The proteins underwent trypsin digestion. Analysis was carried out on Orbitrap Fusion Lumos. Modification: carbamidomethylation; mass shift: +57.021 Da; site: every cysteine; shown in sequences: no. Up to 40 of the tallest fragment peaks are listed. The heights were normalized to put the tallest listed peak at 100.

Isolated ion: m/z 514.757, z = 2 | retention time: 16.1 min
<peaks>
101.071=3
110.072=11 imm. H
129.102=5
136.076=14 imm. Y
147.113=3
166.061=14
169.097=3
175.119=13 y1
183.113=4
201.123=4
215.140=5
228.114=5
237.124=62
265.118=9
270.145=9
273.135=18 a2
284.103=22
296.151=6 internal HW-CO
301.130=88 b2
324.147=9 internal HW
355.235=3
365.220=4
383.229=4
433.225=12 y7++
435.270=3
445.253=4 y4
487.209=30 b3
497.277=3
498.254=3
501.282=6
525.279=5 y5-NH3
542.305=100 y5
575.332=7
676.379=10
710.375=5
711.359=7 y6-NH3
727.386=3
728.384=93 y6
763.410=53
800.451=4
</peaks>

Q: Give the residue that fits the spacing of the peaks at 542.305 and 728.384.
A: It works out to 186.079, which fits tryptophan (W) (residue mass 186.079).

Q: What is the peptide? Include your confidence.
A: YHWPGNVR (prob. 0.99)

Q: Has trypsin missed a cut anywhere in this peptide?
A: It has none.